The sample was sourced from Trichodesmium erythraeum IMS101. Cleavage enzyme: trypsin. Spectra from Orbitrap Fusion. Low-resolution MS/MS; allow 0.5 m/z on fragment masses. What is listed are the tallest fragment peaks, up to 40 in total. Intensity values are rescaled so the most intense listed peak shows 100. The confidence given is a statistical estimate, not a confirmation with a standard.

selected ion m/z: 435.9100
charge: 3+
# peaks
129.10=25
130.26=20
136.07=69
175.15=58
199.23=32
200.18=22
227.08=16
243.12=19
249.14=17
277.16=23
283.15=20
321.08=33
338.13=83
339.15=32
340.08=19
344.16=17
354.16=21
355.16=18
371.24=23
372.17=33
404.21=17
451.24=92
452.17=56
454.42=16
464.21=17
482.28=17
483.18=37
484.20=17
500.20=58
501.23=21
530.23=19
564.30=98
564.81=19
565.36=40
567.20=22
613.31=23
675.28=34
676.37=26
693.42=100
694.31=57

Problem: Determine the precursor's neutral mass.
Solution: Mass (neutral) 1304.708 Da, computed as (m/z − 1.00728) × 3.

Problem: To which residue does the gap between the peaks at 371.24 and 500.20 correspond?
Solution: The step is 128.96; glutamate (E) has residue mass 129.04 and matches it.

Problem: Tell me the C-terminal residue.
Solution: Arginine [R].

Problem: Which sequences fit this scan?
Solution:
#1 KAGNELELLYR: firm

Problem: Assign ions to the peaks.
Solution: 175.15 (y1); 338.13 (y2); 451.24 (y3); 564.30 (y4); 693.42 (y5); 404.21 (y6(2+)); 129.10 (b3(2+)); 371.24 (b4); 500.20 (b5); 613.31 (b6); 372.17 (b7(2+)); 354.16 (b4-NH3); 136.07 (imm(Y)); 501.23 (b5 iso1); 694.31 (y5 iso1)

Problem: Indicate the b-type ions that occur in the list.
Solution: b3, b4, b5, b6 and b7.

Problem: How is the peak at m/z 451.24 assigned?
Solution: You are looking at y3 at m/z 451.24, which corresponds to the last 3 residues (LYR), charge 1+.

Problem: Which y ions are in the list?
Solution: y1, y2, y3, y4, y5 and y6.

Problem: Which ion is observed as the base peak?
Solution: You are looking at y5 at m/z 693.42, which corresponds to the last 5 residues (ELLYR), charge 1+.